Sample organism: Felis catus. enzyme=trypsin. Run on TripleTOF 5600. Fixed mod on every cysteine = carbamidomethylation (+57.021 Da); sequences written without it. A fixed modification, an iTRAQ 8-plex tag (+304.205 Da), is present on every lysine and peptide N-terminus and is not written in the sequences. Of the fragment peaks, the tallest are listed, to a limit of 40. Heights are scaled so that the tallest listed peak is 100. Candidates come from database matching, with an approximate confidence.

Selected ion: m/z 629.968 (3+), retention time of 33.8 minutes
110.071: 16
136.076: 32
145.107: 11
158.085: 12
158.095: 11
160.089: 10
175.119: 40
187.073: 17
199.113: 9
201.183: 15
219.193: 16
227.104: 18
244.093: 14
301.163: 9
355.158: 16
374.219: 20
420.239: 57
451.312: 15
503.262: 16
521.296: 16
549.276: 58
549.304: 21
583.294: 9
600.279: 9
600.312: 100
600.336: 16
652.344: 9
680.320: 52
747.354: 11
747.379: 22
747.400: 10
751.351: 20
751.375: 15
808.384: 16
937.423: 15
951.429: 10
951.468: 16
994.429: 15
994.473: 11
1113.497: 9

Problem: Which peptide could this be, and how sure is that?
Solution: DEMAGEGFFPEQAR
Match probability: 0.99

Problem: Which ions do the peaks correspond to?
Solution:
y1: 175.119
y3: 374.219
y4: 503.262
y5: 600.312
y6: 747.379
y8: 951.468
b1: 420.239
b2: 549.276
b3: 680.320
b4: 751.351
b5: 808.384
b6: 937.423
b7: 994.429
y1-NH3: 158.095
y5-NH3: 583.294
a2: 521.296
internal GE: 187.073
internal PE: 227.104
internal GEG: 244.093
internal PEQ: 355.158

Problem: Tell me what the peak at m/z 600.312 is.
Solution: m/z 600.312 is y5: the last 5 residues (PEQAR), charge 1+.

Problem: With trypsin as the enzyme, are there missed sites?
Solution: No site was missed.

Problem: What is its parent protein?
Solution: AAA+ ATPase domain-containing protein (TOR4A, A0ABI8AK88), residues 370 to 383.

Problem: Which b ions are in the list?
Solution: b1, b2, b3, b4, b5, b6 and b7.